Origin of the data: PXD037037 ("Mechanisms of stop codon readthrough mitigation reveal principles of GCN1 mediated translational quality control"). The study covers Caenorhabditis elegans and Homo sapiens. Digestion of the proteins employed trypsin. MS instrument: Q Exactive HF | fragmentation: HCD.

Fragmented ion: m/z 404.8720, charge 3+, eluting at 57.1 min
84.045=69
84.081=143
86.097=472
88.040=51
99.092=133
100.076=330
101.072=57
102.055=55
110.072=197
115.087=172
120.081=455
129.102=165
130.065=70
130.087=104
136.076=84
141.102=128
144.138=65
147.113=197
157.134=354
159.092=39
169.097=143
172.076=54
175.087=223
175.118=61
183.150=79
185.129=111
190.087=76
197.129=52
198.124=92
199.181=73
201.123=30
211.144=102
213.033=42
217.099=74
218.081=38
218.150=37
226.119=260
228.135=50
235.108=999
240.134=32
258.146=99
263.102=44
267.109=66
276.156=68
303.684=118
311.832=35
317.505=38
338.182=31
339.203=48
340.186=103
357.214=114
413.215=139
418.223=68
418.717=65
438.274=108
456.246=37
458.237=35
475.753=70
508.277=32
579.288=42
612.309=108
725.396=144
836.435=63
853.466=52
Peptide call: DFPQLAQHEK, 99%
Formula: C54H81N15O17; Share of listed intensity explained: 62%; Cleavages seen: 6 of 9; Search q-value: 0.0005; Protein: NADH dehydrogenase [ubiquinone] 1 beta subcomplex subunit 3 (ndub-3, Q18095); Species: Caenorhabditis elegans
Matched peaks:
- 84.05: immonium E-H2O
- 84.08: immonium K-NH3
- 86.10: immonium L/I
- 88.04: a1
- 101.07: immonium Q
- 102.06: immonium E
- 110.07: immonium H
- 120.08: immonium F
- 129.10: y1-H2O
- 130.09: y1-NH3
- 147.11: y1
- 157.13: int LA-CO
- 185.13: int LA
- 198.12: int PQ-CO
- 226.12: int PQ
- 235.11: a2
- 258.15: y2-H2O
- 263.10: b2
- 267.11: int HE
- 276.16: y2
- 317.51: y8^3+
- 339.20: int PQL
- 413.22: y3
- 418.22: y7-H2O^2+
- 418.72: y7-NH3^2+
- 475.75: y8^2+
- 612.31: y5
- 725.40: y6
- 836.44: y7-NH3